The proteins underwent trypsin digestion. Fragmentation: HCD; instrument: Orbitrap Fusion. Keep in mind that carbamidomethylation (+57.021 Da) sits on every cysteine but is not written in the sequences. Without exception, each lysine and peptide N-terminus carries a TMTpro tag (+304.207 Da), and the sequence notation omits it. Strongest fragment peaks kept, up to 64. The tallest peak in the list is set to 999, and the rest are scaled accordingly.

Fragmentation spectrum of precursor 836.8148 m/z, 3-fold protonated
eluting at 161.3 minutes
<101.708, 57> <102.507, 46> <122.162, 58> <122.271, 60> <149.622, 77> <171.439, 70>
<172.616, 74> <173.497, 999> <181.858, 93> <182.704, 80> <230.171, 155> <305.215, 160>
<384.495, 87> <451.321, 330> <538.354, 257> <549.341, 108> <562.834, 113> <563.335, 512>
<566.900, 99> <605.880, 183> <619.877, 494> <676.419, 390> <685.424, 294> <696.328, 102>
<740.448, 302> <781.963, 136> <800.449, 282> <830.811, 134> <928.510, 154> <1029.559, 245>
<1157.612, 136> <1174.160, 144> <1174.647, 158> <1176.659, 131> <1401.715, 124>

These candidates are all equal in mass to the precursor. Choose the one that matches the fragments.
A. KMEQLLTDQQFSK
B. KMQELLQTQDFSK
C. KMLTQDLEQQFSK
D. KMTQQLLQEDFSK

Pick B, KMQELLQTQDFSK. b and y ions matched: 8 for A, 11 for B, 5 for C and 6 for D.

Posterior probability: 0.99
Peaks accounted for: 305.215: intact tag, 451.321: y1, 538.354: y2, 563.335: b4^2, 619.877: b5^2, 676.419: b6^2, 685.424: y3, 740.448: b7^2, 781.963: b8-18^2, 800.449: y4, 830.811: precursor-18^3, 928.510: y5, 1029.559: y6, 1157.612: y7